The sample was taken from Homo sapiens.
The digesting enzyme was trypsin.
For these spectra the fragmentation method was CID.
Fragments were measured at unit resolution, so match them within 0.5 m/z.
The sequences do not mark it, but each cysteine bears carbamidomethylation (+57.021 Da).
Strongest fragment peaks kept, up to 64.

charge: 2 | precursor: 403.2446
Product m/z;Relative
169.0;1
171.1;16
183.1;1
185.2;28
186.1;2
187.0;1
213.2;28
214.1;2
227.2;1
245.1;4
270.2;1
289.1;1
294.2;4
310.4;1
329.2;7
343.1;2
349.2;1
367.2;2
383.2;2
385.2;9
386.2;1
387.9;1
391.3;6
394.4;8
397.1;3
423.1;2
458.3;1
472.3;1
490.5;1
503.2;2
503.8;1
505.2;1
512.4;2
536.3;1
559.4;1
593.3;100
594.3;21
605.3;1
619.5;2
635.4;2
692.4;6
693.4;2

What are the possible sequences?
LVGIEFK - 0.99

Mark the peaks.
  185.2 a2
  213.2 b2
  294.2 y2
  383.2 b4
  394.4 precursor-H2O++
  423.1 y3
  512.4 b5
  593.3 y5
  594.3 y5 M+1
  692.4 y6
  693.4 y6 M+1

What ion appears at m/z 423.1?
The ion at m/z 423.1 is y3, corresponding to the last 3 residues (EFK), charge 1+.

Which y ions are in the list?
y2, y3, y5 and y6.

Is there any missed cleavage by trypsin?
Count: 0.

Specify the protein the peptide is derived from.
Desmoplakin (DSP, P15924), residues 2320 to 2326.